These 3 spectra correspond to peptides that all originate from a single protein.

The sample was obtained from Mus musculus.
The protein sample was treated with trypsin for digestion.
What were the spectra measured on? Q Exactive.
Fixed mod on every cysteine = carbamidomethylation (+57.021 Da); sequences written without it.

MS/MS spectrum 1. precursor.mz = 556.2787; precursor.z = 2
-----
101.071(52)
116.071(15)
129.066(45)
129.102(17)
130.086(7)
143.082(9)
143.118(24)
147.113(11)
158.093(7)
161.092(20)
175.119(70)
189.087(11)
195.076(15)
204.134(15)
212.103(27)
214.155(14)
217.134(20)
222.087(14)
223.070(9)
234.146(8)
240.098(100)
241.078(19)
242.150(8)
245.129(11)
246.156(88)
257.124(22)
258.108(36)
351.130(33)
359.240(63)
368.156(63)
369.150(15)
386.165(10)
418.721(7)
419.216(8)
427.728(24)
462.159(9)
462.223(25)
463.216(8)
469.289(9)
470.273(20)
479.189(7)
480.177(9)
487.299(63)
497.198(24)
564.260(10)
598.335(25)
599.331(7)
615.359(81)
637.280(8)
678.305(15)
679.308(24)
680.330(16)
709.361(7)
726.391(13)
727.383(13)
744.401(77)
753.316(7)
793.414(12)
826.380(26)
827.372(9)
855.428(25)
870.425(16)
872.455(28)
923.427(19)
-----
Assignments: [(175.12, "y1"), (246.16, "y2"), (359.24, "y3"), (487.30, "y4"), (615.36, "y5"), (744.40, "y6"), (872.46, "y7"), (240.10, "b2"), (368.16, "b3"), (497.20, "b4"), (753.32, "b6"), (158.09, "y1-NH3"), (469.29, "y4-H2O"), (470.27, "y4-NH3"), (598.34, "y5-NH3"), (726.39, "y6-H2O"), (855.43, "y7-NH3"), (427.73, "y7-H2O^2+"), (222.09, "b2-H2O"), (223.07, "b2-NH3"), (351.13, "b3-NH3"), (479.19, "b4-H2O"), (480.18, "b4-NH3"), (212.10, "a2"), (214.16, "internal QL-CO"), (242.15, "internal QL"), (257.12, "internal QQ"), (258.11, "internal QE"), (386.17, "internal QQE"), (101.07, "Q immonium")]
Leading candidate: [Gln->pyro-Glu]-QQQEQQLAR
Certainty: 99%

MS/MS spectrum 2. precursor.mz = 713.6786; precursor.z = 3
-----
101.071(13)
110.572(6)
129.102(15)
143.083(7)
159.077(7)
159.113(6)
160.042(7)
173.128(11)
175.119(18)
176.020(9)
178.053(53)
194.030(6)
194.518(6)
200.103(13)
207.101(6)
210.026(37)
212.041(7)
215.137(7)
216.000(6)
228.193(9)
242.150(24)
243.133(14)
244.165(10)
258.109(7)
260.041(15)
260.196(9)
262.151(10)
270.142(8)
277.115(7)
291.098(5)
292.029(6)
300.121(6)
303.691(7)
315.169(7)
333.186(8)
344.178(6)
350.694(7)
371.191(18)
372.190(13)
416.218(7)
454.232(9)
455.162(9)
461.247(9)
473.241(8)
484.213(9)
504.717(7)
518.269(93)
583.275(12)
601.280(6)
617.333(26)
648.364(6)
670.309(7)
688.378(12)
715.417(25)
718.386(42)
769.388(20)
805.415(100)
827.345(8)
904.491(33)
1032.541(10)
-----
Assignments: [(175.12, "y1"), (262.15, "y2"), (333.19, "y3"), (461.25, "y4"), (518.27, "y5"), (617.33, "y6"), (718.39, "y7"), (805.42, "y8"), (904.49, "y9"), (1032.54, "y10"), (242.15, "b3"), (371.19, "b4"), (601.28, "b6"), (350.69, "y7-H2O^2+"), (454.23, "b5-H2O"), (583.28, "b6-H2O"), (670.31, "b7-H2O"), (101.07, "a2"), (159.08, "internal SA"), (200.10, "internal AQ"), (215.14, "internal LE-CO"), (243.13, "internal LE"), (344.18, "internal LET")]
Leading candidate: GALETESSSSSAQVSTVGQASR
Certainty: 99%

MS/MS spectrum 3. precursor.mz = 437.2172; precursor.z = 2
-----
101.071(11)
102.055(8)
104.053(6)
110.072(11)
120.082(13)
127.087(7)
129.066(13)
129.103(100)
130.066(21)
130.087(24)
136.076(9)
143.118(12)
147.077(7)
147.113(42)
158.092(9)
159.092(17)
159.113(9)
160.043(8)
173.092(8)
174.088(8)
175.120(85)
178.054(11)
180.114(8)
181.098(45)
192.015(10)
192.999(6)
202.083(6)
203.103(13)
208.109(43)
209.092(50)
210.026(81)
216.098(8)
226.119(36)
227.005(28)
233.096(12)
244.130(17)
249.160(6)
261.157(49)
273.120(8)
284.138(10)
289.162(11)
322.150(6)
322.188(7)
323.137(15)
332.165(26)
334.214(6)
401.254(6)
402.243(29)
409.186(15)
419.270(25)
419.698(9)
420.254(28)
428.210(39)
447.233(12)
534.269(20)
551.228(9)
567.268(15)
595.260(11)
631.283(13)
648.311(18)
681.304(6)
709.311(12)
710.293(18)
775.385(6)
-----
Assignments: [(147.11, "y1"), (261.16, "y2"), (447.23, "y3"), (534.27, "y4"), (648.31, "y5"), (226.12, "b2"), (129.10, "y1-H2O"), (130.09, "y1-NH3"), (244.13, "y2-NH3"), (631.28, "y5-NH3"), (208.11, "b2-H2O"), (209.09, "b2-NH3"), (322.15, "b3-H2O"), (323.14, "b3-NH3"), (409.19, "b4-H2O"), (595.26, "b5-H2O"), (709.31, "b6-H2O"), (710.29, "b6-NH3"), (101.07, "a1"), (428.21, "p-H2O^2+"), (159.09, "W immonium")]
Leading candidate: QPNSWNK
Certainty: 90%

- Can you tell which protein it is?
  Trinucleotide repeat-containing gene 6B protein (Tnrc6b, Q8BKI2).